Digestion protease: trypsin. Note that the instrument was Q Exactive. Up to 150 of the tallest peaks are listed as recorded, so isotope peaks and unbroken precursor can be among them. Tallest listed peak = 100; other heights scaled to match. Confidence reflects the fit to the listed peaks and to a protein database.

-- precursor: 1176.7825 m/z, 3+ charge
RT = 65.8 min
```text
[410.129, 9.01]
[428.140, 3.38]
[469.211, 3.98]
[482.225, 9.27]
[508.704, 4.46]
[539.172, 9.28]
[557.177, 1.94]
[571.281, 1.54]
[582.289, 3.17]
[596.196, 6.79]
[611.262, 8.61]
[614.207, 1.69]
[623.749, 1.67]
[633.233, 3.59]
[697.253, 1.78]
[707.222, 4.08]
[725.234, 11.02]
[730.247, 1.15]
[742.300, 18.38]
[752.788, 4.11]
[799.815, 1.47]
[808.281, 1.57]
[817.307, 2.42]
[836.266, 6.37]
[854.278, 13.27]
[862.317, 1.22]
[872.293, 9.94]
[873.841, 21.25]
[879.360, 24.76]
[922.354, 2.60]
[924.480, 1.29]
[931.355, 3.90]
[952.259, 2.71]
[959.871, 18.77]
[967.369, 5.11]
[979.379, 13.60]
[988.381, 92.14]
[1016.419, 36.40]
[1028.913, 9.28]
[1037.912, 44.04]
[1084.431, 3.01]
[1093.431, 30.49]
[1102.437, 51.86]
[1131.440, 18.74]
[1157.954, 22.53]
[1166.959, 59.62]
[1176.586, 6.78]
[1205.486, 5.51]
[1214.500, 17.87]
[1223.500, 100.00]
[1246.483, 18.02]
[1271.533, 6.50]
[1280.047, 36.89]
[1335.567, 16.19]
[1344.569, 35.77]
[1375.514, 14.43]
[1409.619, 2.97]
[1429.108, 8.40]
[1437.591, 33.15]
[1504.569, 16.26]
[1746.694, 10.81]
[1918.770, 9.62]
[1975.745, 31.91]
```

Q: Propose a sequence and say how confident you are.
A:
  EDNS(+79.97)EGEEILEEVGGDLEEEDDHHMEFC(+57.02)R: almost certain

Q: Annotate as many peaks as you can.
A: 428.14 b_4-98; 482.23 y_3; 508.70 y_7^2; 557.18 b_5-98; 611.26 y_4; 614.21 b_6-98; 623.75 y_9^2; 742.30 y_5; 752.79 y_11^2; 817.31 y_12^2; 862.32 y_6-17; 872.29 b_8-98; 873.84 y_13^2; 879.36 y_6; 922.35 y_14-18^2; 931.36 y_14^2; 952.26 b_8-18; 959.87 y_15^2; 979.38 y_16-18^2; 988.38 y_16^2; 1016.42 y_7; 1028.91 y_17-18^2; 1037.91 y_17^2; 1093.43 y_18-18^2; 1102.44 y_18^2; 1131.44 y_8; 1157.95 y_19-18^2; 1166.96 y_19^2; 1214.50 y_20-18^2; 1223.50 y_20^2; 1246.48 y_9; 1271.53 y_21-17^2; 1280.05 y_21^2; 1335.57 y_22-18^2; 1344.57 y_22^2; 1375.51 y_10; 1429.11 y_24-17^2; 1437.59 y_24^2; 1504.57 y_11; 1746.69 y_13; 1918.77 y_15; 1975.75 y_16

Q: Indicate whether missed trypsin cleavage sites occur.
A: Missed sites: 0.

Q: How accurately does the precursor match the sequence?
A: theoretical_mz=1176.7836; error=-1.0 ppm.

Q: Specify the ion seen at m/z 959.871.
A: That's y_15^2 at m/z 959.871, in other words the last 15 residues (GDLEEEDDHHMEFCR), charge 2+.